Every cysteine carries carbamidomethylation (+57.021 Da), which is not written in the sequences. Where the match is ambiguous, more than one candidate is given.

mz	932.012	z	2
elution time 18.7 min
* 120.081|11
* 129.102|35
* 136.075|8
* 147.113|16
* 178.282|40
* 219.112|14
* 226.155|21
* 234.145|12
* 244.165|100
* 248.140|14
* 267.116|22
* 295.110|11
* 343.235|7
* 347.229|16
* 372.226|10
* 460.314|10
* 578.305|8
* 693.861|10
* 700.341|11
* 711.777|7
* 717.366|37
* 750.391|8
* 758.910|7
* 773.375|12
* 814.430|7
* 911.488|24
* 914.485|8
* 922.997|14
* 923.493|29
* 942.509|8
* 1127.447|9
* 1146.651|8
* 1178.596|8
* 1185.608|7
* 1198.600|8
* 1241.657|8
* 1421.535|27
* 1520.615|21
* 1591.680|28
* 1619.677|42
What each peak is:
147.113 y1
234.145 y2
347.229 y3
460.314 y4
1146.651 y10
717.366 b6
814.430 b7
942.509 b8
1185.608 b10
758.910 b13(2+)
129.102 y1-H2O
700.341 b6-NH3
750.391 b13-NH3(2+)
248.140 a2
922.997 prec-H2O(2+)
923.493 prec-NH3(2+)
120.081 Imm-F
Suggested sequence: QFLGRDPKQDAFLLSK
Estimated probability: 99%
Modified residues: none
Elemental formula: C85H135N23O24
Calculated mass: 1862.0050 Da
Share of listed intensity explained: 36%
Cleavages seen: 8 of 15
From protein: Thimet oligopeptidase (Thop1, Q8C1A5)
Residues: 660-675
Protein's organism: Mus musculus
Order not fixed by the main ion series: Q1-D6, Q9-D10, A11-F12

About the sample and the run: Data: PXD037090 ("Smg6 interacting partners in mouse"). The sample material stems from Mus musculus. The sample: material: chromatoid body from testis; genotype: Smg6 germ-cell conditional knockout (Ngn3-Cre); extract: DDX4 immunoprecipitation (chromatoid body isolation). Protein digestion was performed with trypsin. The fragmentation method was HCD, and the measurements were made on LTQ Orbitrap Elite.